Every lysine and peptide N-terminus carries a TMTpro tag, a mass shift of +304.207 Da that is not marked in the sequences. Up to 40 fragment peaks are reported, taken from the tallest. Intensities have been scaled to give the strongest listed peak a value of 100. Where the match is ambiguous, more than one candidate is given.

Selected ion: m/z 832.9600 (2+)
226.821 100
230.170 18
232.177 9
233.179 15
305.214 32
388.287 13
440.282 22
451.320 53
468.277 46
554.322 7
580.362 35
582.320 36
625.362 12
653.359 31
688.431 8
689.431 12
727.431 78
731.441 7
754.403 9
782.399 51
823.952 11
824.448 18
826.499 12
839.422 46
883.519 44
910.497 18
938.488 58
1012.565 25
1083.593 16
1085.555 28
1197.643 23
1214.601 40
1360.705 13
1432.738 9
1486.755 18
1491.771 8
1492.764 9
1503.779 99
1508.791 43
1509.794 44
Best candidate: YNAEGVFEK (0.99)
Molecular formula: C64[13C]14H119N13[15N]4O22
Monoisotopic mass: 1663.9067 Da
Backbone bonds with an ion: 8 of 8
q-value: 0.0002
Source protein: DNA polymerase I (polA, Q6MPP6)
Organism: Bdellovibrio bacteriovorus
Neutral mass: 1663.905 Da
Ions assigned: y3 = 727.431, b6 = 938.488, y1 = 451.320, b4 = 782.399, b1 = 468.277, b5 = 839.422, y5 = 883.519, b8 = 1214.601, b2 = 582.320, y2 = 580.362, intact tag = 305.214, b3 = 653.359, b7 = 1085.555, y6 = 1012.565, y8 = 1197.643, a1 = 440.282, p-17^2 = 824.448, a6 = 910.497, y7 = 1083.593, a3 = 625.362, y4 = 826.499, p-18^2 = 823.952, a4 = 754.403, a2 = 554.322

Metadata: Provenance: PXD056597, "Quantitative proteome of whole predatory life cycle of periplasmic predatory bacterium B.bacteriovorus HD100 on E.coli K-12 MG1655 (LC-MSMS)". Material from Bdellovibrio bacteriovorus HD100 was analysed. Experimental condition: strain: HD100 and K-12 MG1655; material: cell pellet; genotype: wild type; medium: Ca/HEPES buffer. Proteins were proteolysed with trypsin. MS instrument: Orbitrap Fusion Lumos.